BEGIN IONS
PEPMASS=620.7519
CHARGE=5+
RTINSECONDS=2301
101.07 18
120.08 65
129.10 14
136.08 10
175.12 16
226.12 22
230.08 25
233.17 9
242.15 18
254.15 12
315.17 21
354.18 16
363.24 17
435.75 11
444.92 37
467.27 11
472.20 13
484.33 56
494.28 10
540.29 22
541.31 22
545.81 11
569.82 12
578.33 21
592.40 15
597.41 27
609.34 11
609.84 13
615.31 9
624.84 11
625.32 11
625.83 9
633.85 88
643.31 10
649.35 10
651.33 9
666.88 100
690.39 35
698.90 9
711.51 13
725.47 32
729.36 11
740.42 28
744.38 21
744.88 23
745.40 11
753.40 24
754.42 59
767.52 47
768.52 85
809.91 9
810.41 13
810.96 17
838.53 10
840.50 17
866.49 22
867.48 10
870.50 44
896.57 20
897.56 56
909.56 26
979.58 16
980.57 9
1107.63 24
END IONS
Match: ERGKPLSELAGQLQLFPQQLINVHVER
Reliability: 99%
Alternative assignments: none found
Formula: C138H227N41O40
Calculated monoisotopic mass: 3098.6989 Da
Precursor error: +7.8 ppm
Share of listed intensity explained: 48%
Backbone bonds with an ion: 13 of 26
Protein: Phosphoglucosamine mutase (glmM, Q72CK1)
Taxon: Nitratidesulfovibrio vulgaris
Residues whose order the peaks leave open: E1-A10, P17-Q18, N22-V23, H24-E26
Peak labels:
101.07 → imm Q
120.08 → imm F
175.12 → y1
226.12 → int. PQ
242.15 → int. QL
354.18 → int. PQQ
444.92 → y11+++
467.27 → int. PQQL
540.29 → y4
541.31 → b10++
545.81 → y9-NH3++
569.82 → b11++
609.34 → y10-H2O++
609.84 → y10-NH3++
624.84 → b12-H2O++
633.85 → b12++
666.88 → y11++
690.39 → b13++
740.42 → y12++
753.40 → y6
754.42 → b14++
810.96 → b15++
866.49 → y7
979.58 → y8
1107.63 → y9
Likely interfering peptide: GGDLEGLIPLVR, 2+, precursor 619.86. Ions: b3 230.08, b5 472.20, y4 484.33, y5 597.41, y7 767.52

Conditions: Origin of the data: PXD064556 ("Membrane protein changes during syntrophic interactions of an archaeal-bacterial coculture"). The study's record names Nitratidesulfovibrio vulgaris str. Hildenborough and Methanococcus maripaludis S2. Recorded for this sample: material: whole cells; medium: CCMA medium, anaerobic, 37 °C; time: stationary phase. Enzymatic digestion was performed using trypsin. Fragment spectra were generated by HCD and measured on Orbitrap Exploris 480.